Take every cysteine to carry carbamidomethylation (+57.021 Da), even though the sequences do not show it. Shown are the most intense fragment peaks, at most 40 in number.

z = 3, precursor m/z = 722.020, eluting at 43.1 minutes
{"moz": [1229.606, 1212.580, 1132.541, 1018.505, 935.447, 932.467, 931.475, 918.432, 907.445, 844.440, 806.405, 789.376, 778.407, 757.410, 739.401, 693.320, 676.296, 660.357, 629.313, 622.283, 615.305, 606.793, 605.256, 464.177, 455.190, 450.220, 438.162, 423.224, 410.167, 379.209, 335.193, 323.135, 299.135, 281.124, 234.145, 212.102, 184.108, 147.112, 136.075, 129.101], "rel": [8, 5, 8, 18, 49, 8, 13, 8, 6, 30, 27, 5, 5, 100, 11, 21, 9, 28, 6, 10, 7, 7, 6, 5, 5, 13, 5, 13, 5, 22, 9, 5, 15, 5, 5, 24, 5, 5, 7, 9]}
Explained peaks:
147.112 → y1
234.145 → y2
335.193 → y3
450.220 → y4
660.357 → y6
757.410 → y7
379.209 → y7++
844.440 → y8
931.475 → y9
1018.505 → y10
1132.541 → y11
1229.606 → y12
615.305 → y12++
622.283 → b5
693.320 → b6
806.405 → b7
935.447 → b8
129.101 → y1-H2O
739.401 → y7-H2O
1212.580 → y12-NH3
606.793 → y12-NH3++
605.256 → b5-NH3
676.296 → b6-NH3
789.376 → b7-NH3
778.407 → a7
184.108 → internal PN-CO
212.102 → internal PN
281.124 → internal PNS-H2O
299.135 → internal PNS
423.224 → internal PPID
464.177 → internal DNYA
136.075 → imm(Y)
Possible sequences:
  KTDNYAIEPNSSSPPIDTSK [confident]
Mods: none
Calculated monoisotopic mass: 2163.0332 Da
Matched intensity: 91%
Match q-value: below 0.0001
From protein: rRNA pseudouridine synthase (TGME49_214210, A0A125YRK1)
Protein's organism: Toxoplasma gondii
Measured neutral mass: 2163.038 Da
Order not fixed by the main ion series: K1-Y5, P15-I16

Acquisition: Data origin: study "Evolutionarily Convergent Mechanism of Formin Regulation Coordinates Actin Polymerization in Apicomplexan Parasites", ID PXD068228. Sample from Toxoplasma gondii ME49. The sample: strain: ME49; extract: in-gel tryptic digest. The protein sample was treated with trypsin for digestion. These spectra were measured on Orbitrap Eclipse.